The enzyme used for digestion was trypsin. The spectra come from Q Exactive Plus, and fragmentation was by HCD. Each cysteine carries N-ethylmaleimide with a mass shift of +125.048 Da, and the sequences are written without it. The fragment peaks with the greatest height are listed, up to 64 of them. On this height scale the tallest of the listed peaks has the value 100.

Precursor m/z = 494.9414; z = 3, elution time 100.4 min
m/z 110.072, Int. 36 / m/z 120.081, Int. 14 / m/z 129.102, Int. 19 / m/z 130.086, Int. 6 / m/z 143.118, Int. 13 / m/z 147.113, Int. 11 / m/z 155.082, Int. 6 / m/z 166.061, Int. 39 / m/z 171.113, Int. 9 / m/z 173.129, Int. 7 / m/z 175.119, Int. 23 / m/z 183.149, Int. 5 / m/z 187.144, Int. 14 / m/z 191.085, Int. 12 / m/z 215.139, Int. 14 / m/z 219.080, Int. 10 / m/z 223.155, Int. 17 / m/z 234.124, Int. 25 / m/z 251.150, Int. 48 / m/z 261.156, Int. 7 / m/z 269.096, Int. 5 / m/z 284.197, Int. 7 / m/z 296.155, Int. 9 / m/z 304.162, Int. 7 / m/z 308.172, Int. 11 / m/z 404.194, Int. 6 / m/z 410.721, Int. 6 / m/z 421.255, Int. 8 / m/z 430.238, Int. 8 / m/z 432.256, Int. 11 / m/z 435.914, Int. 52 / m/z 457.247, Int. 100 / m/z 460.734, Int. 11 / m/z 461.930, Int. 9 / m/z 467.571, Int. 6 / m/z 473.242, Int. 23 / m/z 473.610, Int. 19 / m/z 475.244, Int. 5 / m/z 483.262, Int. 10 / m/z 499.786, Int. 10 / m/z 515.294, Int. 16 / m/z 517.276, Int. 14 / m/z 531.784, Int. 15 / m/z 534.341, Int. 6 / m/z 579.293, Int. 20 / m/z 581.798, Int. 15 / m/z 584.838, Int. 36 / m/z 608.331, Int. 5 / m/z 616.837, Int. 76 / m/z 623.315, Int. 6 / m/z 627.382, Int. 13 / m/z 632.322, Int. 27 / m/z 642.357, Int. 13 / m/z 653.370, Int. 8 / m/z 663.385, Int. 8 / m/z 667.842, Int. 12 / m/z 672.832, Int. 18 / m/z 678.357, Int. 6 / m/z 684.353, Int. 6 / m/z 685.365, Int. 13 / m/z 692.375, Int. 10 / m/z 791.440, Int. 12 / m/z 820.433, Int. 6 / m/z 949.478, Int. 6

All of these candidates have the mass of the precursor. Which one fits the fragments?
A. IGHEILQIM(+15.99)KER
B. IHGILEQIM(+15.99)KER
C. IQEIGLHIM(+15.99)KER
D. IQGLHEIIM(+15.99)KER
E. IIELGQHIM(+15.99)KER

The answer is B.

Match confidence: 99%
Peaks accounted for: 457.247 [y(11)^3], 616.837 [y(10)^2], 251.150 [b(2)], 110.072 [imm. H], 584.838 [y(10)-64^2], 175.119 [y(1)], 579.293 [y(4)], 473.610 [prec-64^3], 223.155 [a(2)], 515.294 [y(4)-64], 531.784 [y(8)^2], 517.276 [b(9)-18^2], 685.365 [y(11)^2], 791.440 [b(7)], 308.172 [b(3)], 432.256 [y(3)], 499.786 [y(8)-64^2], 692.375 [y(5)], 663.385 [b(6)], 421.255 [b(4)], 653.370 [y(11)-64^2], 304.162 [y(2)], 284.197 [internal GIL], 410.721 [y(6)^2], 820.433 [y(6)], 534.341 [b(5)], 949.478 [y(7)], 475.244 [y(7)^2]